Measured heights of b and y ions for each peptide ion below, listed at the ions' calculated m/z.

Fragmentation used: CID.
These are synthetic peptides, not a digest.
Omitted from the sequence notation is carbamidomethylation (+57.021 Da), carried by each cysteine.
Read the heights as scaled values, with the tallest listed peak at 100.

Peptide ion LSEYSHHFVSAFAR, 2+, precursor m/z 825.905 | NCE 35
246.16|1 y2
330.17|2 b3
393.22|5 y3
399.22|2 y7++
464.26|8 y4
467.75|9 y8++
493.23|4 b4
501.23|2 b8++
536.28|15 y9++
551.29|35 y5
579.79|13 y10++
580.26|13 b5
594.28|1 b10++
629.80|3 b11++
650.36|36 y6
661.33|43 y11++
703.33|6 b12++
717.32|39 b6
725.85|16 y12++
738.85|8 b13++
769.36|27 y13++
797.43|93 y7
854.38|25 b7
934.49|100 y8
1001.45|20 b8
1071.55|31 y9
1100.52|19 b9
1158.58|26 y10
1258.59|5 b11
1321.64|3 y11
1405.65|2 b12
1450.69|1 y12
1476.69|13 b13

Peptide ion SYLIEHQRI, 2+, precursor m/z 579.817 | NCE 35
251.10|47 b2
277.16|5 y4++
288.20|10 y2
341.69|3 y5++
364.19|54 b3
372.19|1 b6++
398.23|23 y6++
416.26|37 y3
436.22|1 b7++
454.77|62 y7++
477.27|8 b4
514.27|59 b8++
536.30|11 y8++
553.32|72 y4
606.31|4 b5
682.36|100 y5
743.37|19 b6
795.45|64 y6
871.43|8 b7
908.53|23 y7
1027.53|1 b8
1071.59|1 y8

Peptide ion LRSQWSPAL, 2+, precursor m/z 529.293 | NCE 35
203.14|2 y2
243.15|1 b4++
270.19|6 b2
300.19|65 y3
336.18|1 b5++
357.22|1 b3
379.70|2 b6++
387.22|32 y4
428.23|14 b7++
463.75|79 b8++
472.75|2 y8++
485.28|7 b4
573.30|4 y5
671.36|41 b5
701.36|1 y6
758.39|100 b6
788.39|10 y7
855.45|1 b7
926.48|16 b8
944.49|1 y8

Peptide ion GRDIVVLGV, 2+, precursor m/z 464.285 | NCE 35
175.11|37 y2
214.13|1 b2
271.16|1 b5++
288.19|50 y3
320.69|1 b6++
329.16|1 b3
377.23|28 b7++
387.26|17 y4
405.75|71 b8++
435.77|1 y8++
442.24|3 b4
486.33|4 y5
541.31|20 b5
599.41|1 y6
640.38|82 b6
714.44|1 y7
753.46|100 b7
810.48|25 b8